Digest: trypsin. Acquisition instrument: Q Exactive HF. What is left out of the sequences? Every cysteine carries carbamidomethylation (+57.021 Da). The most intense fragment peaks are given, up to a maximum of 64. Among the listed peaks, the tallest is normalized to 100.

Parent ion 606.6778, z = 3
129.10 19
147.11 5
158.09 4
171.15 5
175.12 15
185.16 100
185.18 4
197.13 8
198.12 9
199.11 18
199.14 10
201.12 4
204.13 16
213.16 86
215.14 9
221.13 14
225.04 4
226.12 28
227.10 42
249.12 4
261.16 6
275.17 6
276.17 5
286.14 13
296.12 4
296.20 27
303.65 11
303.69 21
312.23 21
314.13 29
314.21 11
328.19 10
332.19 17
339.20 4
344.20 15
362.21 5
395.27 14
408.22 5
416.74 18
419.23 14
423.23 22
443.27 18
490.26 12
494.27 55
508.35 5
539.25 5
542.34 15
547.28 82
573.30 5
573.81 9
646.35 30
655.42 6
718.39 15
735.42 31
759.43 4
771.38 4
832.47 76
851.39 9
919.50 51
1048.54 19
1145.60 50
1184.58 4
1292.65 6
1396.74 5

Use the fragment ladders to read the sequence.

Since the precursor at m/z 606.6778 has charge 3+, its neutral mass is 1817.012 Da.

y-ion series, C-terminus onward, starting at 19.018 (water plus a proton):
y1 175.12: +156.10 = R
y2 276.17: +101.05 = T
y3 423.23: +147.06 = F
y4 494.27: +71.04 = A
y6 735.42: +241.15 = a gap (could be L/I + Q, in either order)
y7 832.47: +97.05 = P
y8 919.50: +87.03 = S
y9 1048.54: +129.04 = E
y10 1145.60: +97.06 = P
y11 1292.65: +147.05 = F
Intact peptide (MH+) less the final y ion: 525.37 = residues not identified by this step

b series, N-terminal residue first, counted from a proton (1.007):
b2 213.16: +212.15 = a gap (could be L/I + V, in either order)
b3 312.23: +99.07 = V

Across the two ladders, b 312.23 to the complement of y 1292.65: 214.15 = a gap (could be L/I + T, in either order)

Combined: [gap 212.15]V[gap 214.15]FPESP[gap 241.15]AFTR. These steps give only the mass of each gap.

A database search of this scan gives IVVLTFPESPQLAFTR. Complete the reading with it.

212.15: IV, 212.152 by calculation
214.15: LT, 214.132 by calculation
241.15: QL, 241.143 by calculation
Peptide mass: 1817.009 Da (calculated).

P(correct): 0.99
Annotated peaks: 175.12 y1 +R | 276.17 y2 +T | 423.23 y3 +F | 494.27 y4 +A | 735.42 y6 +QL | 832.47 y7 +P | 416.74 y7++ | 919.50 y8 +S | 1048.54 y9 +E | 1145.60 y10 +P | 573.30 y10++ | 1292.65 y11 +F | 213.16 b2 +IV | 312.23 b3 +V | 158.09 y1-NH3 | 718.39 y6-NH3 | 408.22 y7-NH3++ | 508.35 b5-H2O | 655.42 b6-H2O | 185.16 a2 | 171.15 internal VV-CO | 197.13 internal LT-H2O | 198.12 internal PQ-CO | 199.11 internal PE-CO | 199.14 internal VV | 215.14 internal LT | 221.13 internal TF-CO | 226.12 internal PQ | 227.10 internal PE | 249.12 internal TF | 296.12 internal PES-H2O | 296.20 internal VLT-H2O | 314.13 internal PES | 314.21 internal VLT | 339.20 internal PQL | 344.20 internal LTF-H2O | 362.21 internal LTF | 539.25 internal PESPQ
Another precursor seems to contribute: VLDGLNLDIEKGEVVALVGASGAGK, 4+, precursor 606.84. Ions: 147.11 y1 | 204.13 y2 | 275.17 y3 | 328.19 b3 | 332.19 y4 | 419.23 y5 | 490.26 y6 | 547.28 y7 | 646.35 y8 | 759.43 y9 | 1396.74 b13